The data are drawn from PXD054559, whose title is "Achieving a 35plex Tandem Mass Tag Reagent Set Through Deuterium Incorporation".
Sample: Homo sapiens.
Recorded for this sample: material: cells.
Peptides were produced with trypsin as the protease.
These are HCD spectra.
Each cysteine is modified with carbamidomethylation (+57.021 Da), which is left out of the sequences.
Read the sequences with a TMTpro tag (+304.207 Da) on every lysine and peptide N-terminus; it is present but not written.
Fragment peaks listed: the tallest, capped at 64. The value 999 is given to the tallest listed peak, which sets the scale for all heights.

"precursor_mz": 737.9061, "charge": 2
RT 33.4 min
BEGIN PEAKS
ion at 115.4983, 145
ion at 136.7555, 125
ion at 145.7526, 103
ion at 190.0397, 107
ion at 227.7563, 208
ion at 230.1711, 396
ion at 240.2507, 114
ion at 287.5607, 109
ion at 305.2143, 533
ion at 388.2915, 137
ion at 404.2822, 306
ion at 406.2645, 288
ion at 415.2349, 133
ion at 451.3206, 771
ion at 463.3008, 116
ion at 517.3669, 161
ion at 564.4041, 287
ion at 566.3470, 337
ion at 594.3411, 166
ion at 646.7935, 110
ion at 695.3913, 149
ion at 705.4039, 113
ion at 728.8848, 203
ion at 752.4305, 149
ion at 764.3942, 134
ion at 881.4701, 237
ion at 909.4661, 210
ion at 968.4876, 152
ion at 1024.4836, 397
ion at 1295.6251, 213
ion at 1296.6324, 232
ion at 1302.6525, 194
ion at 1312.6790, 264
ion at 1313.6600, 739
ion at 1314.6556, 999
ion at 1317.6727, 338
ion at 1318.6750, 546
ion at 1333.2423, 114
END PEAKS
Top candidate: TTSWEDK
Estimated probability: 0.99
Chemical formula: C53[13C]14H105N11[15N]4O21
Calculated monoisotopic mass: 1473.7961 Da
Bonds covered: 5 of 6
Species: Homo sapiens
Residues whose order the peaks leave open: T2-S3
Marked peaks: 451.3206 [y1], 566.3470 [y2], 695.3913 [y3], 881.4701 [y4], 406.2645 [b1], 594.3411 [b3], 909.4661 [b5], 1024.4836 [b6], 305.2143 [intact tag]